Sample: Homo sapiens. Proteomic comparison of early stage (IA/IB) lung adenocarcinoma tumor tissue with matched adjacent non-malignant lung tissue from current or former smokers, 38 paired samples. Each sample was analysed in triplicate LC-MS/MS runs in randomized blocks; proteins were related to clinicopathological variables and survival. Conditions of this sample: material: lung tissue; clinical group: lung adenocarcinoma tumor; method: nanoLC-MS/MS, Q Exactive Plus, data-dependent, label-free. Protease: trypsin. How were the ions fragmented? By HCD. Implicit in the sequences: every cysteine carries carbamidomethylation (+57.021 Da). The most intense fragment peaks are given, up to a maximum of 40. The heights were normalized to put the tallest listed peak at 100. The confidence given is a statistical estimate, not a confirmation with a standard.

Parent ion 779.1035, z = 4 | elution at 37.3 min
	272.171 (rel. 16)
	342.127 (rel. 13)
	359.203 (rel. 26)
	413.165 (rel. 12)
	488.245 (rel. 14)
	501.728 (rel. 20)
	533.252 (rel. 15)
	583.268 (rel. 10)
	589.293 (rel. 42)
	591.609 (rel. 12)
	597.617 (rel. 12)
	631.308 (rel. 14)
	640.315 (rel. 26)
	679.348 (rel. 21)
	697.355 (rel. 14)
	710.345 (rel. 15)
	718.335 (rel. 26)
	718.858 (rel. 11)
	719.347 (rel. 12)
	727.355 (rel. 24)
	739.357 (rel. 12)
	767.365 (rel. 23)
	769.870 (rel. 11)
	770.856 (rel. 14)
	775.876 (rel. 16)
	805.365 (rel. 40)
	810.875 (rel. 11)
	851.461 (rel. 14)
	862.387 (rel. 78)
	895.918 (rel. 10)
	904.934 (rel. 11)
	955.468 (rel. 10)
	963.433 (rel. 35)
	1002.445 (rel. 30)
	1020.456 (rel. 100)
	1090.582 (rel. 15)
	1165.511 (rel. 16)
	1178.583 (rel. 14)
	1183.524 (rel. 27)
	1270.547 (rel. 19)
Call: [+42.0106]-M[+15.9949]ELERPGGNEITRGGSTSYGTGSETESPR
Assignment confidence: 90%
Also possible: -
Error: -5.0 ppm
Share of listed intensity explained: 57%
Backbone bonds with an ion: 11 of 28
From protein: Fibrinogen alpha chain (FGA, P02671)
Location: 259-287
Peak labels: {"y2": 272.17, "y3": 359.20, "y4": 488.25, "y10-H2O^2+": 501.73, "y5": 589.29, "y6": 718.34, "y7": 805.37, "y8": 862.39, "y9": 963.43, "y10-H2O": 1002.45, "y10": 1020.46, "y11-H2O": 1165.51, "y11": 1183.52, "y12": 1270.55}